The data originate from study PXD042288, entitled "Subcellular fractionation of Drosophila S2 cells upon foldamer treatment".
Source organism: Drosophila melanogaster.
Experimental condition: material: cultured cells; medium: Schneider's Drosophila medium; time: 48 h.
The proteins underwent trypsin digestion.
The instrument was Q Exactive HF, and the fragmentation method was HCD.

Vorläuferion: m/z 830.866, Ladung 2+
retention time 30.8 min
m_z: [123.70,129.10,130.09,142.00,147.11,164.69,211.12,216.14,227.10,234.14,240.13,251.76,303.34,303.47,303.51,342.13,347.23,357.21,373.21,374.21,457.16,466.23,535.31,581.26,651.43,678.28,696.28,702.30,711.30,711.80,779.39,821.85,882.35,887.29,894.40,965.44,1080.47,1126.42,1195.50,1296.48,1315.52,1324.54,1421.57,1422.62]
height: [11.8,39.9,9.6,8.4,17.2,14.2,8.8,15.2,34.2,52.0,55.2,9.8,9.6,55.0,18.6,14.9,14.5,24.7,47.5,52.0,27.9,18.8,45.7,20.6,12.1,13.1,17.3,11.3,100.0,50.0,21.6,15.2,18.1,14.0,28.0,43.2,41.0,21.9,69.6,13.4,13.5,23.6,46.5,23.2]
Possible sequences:
1. (pyro)-QKPEDDADEDSTLSK | 0.99
Modified residues: cyclisation to pyroglutamate on the N-terminus
Monoisotopic mass: 1659.7112 Da
Matched intensity: 69%
Bonds covered: 11 of 14
Protein's organism: Drosophila melanogaster
Measured neutral mass: 1659.717 Da
Ions assigned:
mz,ion
147.11,y(1) +K
234.14,y(2) +S
347.23,y(3) +L
535.31,y(5) +ST
779.39,y(7) +ED
894.40,y(8) +D
965.44,y(9) +A
1080.47,y(10) +D
1195.50,y(11) +D
1324.54,y(12) +E
1421.57,y(13) +P
711.30,y(13)++
240.13,b(2) +(pyro)-QK
466.23,b(4) +PE
581.26,b(5) +D
696.28,b(6) +D
882.35,b(8) +AD
1126.42,b(10) +ED
129.10,y(1)-H2O
130.09,y(1)-NH3
216.14,y(2)-H2O
702.30,y(13)-H2O++
678.28,b(6)-H2O
1296.48,b(12)-H2O
821.85,prec-H2O++
227.10,int(PE)
342.13,int(PED)
457.16,int(PEDD)